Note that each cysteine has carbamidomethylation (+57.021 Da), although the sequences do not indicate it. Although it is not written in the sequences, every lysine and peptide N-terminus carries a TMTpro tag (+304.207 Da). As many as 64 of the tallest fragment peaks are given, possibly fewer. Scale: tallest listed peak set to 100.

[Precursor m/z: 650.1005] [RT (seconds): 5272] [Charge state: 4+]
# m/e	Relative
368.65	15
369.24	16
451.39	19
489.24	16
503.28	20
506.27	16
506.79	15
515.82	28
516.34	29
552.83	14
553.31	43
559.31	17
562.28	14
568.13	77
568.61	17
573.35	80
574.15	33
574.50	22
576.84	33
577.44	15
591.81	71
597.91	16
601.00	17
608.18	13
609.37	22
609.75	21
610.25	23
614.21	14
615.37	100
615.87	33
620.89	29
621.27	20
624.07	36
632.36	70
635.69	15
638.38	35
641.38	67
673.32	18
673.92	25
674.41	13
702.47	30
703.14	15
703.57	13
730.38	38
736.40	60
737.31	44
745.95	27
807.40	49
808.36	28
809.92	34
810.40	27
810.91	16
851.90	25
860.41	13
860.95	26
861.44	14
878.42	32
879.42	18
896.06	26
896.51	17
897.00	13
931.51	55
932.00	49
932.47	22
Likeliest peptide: DLDLLRPIYSQTAAYGHFGR (99%)
Molecular formula: C112[13C]7H182N30[15N]2O33 | Intensity explained: 30% | Source protein: S-adenosylmethionine synthase (metK, A0A291Q450) | Residues: 361-380 | Taxon: Streptomyces formicae | Measured neutral mass: 2596.373 Da | Residues whose order the peaks leave open: D1-R6, P7-I8, G16-R20
Assignments:
515.82: b6++
573.35: y5
574.15: y5 13C
597.91: y11++
620.89: b8++
702.47: b9++
736.40: y6
745.95: b10++
807.40: y7
808.36: y7 13C
809.92: b11++
860.41: y8-H2O or b12++
861.44: y8-NH3
878.42: y8
879.42: y8 13C
896.06: b13++
931.51: b14++

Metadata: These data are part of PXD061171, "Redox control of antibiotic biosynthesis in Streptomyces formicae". The sample analysed here came from Streptomyces formicae. The study examines how the formicamycin biosynthetic gene cluster in Streptomyces formicae is regulated by its pathway-specific regulators, including the redox-sensitive MarR-family repressor ForJ. Whole-cell proteomics compared wild type with a forJ deletion mutant grown on solid medium, using TMT16plex multiplexing with high-pH reversed-phase fractionation. Conditions of this sample: material: whole-cell biomass; medium: SFM agar; time: 5 days growth. Proteolysis: trypsin. Acquisition details: instrument Orbitrap Eclipse, fragmentation CID. Expect fragment mass errors of up to 0.5 m/z.